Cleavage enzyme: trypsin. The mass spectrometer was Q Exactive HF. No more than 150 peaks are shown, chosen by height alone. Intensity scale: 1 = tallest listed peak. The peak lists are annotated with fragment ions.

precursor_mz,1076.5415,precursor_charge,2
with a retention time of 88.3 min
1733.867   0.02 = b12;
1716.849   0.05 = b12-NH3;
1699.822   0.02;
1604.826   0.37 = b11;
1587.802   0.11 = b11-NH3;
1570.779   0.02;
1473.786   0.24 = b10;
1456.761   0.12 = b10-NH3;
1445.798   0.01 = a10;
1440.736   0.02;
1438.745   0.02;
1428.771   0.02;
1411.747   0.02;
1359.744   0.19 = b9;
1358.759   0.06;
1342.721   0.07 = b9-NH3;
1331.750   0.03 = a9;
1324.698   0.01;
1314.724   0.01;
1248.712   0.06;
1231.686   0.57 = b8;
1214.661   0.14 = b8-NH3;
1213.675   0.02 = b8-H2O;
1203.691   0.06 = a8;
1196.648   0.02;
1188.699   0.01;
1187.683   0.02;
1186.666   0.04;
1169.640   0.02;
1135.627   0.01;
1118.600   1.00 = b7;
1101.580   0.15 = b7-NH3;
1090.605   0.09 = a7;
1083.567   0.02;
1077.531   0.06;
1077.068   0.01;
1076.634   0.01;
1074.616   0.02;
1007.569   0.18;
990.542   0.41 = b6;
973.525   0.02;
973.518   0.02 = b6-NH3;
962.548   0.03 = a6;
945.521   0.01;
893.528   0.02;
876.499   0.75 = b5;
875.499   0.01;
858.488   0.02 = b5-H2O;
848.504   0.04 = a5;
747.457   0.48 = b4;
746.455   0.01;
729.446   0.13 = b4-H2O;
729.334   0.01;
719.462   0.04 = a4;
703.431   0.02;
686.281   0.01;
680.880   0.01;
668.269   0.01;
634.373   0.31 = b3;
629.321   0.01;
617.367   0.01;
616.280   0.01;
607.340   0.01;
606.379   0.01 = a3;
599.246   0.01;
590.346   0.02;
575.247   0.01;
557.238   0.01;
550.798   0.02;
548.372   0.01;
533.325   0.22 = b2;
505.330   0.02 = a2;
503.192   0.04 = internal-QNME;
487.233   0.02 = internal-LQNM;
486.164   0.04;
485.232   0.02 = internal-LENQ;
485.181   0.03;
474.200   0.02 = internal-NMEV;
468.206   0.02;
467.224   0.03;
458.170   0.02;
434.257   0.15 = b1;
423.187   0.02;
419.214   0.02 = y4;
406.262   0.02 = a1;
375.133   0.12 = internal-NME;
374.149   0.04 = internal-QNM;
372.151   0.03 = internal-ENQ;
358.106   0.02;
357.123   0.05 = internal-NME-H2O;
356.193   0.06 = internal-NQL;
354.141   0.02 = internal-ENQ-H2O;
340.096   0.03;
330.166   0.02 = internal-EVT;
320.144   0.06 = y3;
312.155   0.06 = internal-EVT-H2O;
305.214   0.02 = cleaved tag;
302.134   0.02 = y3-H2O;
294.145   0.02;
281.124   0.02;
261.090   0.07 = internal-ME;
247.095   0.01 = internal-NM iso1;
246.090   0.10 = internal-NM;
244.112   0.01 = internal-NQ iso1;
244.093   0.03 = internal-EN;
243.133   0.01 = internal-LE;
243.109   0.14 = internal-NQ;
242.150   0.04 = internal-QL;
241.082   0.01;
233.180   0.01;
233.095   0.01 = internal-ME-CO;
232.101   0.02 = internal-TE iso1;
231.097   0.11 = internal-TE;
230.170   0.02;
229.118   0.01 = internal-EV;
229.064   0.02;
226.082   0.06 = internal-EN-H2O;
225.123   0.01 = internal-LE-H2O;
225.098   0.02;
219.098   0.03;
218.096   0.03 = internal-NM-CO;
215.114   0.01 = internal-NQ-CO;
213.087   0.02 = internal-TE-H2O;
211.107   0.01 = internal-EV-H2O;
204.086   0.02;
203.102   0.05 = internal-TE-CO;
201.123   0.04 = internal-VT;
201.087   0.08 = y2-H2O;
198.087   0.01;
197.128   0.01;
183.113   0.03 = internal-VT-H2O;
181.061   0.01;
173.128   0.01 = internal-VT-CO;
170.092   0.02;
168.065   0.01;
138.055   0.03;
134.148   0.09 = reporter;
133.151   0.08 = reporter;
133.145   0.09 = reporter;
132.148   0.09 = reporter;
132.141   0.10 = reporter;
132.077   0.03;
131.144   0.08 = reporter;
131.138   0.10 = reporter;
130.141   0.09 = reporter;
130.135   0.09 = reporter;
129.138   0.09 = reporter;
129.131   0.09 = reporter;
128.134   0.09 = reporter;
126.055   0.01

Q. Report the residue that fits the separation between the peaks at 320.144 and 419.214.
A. The step is 99.070; valine (V) has residue mass 99.068 and matches it.

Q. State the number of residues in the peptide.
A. Its length is 16 residues.

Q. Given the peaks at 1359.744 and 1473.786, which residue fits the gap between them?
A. Between the peaks lies a gap of 114.042, matching asparagine (N), for which the residue mass is 114.043.

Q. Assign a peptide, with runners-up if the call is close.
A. (tmtpro)-EVTLENQLQNMEVTEA
Chance of being right: 99%
Lower-ranked matches: none

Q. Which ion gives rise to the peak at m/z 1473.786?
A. m/z 1473.786: b10, the first 10 residues (EVTLENQLQN), charge 1+.

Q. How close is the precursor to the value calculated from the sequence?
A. Compared with the calculated m/z (1076.5418), the error amounts to -0.3 ppm.

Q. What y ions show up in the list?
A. y3 and y4.